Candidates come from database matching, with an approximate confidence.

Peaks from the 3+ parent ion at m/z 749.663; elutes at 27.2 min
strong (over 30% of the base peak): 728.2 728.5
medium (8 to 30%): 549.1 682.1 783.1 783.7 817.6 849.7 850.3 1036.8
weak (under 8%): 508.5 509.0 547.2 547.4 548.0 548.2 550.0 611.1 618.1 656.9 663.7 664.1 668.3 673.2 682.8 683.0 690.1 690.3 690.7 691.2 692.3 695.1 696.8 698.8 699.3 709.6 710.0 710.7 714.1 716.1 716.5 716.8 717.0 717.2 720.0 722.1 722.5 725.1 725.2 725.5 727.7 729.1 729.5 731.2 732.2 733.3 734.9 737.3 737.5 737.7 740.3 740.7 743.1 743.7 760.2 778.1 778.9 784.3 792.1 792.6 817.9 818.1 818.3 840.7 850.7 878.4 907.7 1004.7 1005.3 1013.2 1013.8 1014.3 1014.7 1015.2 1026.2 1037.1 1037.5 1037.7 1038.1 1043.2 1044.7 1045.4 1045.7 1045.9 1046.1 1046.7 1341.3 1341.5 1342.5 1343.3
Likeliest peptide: [TMTpro]-EDDRSWQGTADGGM[Oxidation]MDR
Probability: 0.50
Lower-ranked matches: [TMTpro]-EDDRSWQGTADGGMM[Oxidation]DR (prob. 0.45)
The site of the modification is ambiguous.
Protein: Scaffold attachment factor B1 (SAFB, Q15424)
Position in protein: 828-844
Protein's organism: Homo sapiens
Observed mass: 2245.967 Da
Peak assignments, assuming the first:
mz,ion
549.1,b2
550.0,b2 isotope
682.1,y6
783.1,b11 2+ or y14-H2O 2+
849.7,y15 2+
1036.8,b16 2+

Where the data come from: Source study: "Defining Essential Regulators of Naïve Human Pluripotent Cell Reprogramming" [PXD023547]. The origin of the sample is Homo sapiens. Sample conditions: material: pluripotent stem cell chromatin; extract: anti-PCGF3+5 chromatin immunoprecipitation (RIME). Enzymatic digestion was performed using trypsin. Instrument: Orbitrap Fusion Lumos (fragmentation by CID). The fragment scans are low resolution (about ±0.5 m/z).